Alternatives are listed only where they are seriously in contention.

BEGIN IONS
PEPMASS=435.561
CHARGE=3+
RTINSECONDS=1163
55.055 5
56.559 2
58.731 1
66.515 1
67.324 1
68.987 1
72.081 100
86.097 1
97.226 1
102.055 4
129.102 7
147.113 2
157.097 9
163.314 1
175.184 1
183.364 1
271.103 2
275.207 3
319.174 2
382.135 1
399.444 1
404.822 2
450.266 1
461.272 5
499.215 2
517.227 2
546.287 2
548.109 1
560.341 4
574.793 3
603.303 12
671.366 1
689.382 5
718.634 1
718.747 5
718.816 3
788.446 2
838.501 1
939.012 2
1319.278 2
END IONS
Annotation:
- y1 +K, 147.11
- y2 +K, 275.21
- y4 +GE, 461.27
- y5 +V, 560.34
- y6 +E, 689.38
- y7 +V, 788.45
- y10(2+) +SSE, 546.29
- y11(2+) +G, 574.79
- y12(2+) +G, 603.30
- b2 +VG, 157.10
- b6, 517.23
- y6-H2O, 671.37
- b6-H2O, 499.22
- a2, 129.10
- Imm-V, 72.08
- Imm-E, 102.06
Ranked matches:
#1 VGGSSEVEVGEKK - confident
Elemental formula: C54H93N15O22
Intensity explained: 79%
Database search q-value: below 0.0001
Protein: Hsp60-like protein (CNAG_03891, J9VJ21)
Residues: 408-420
Protein's organism: Cryptococcus neoformans

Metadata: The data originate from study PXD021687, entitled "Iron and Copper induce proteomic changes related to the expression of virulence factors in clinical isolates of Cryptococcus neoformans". The sample was taken from Cryptococcus neoformans VNI. Sample conditions: strain: clinical isolate 2807 (VNI); material: cytoplasmic protein extract of yeast cells; medium: minimal medium. The proteins were cleaved with trypsin. Measurements were performed with Q Exactive HF as the instrument.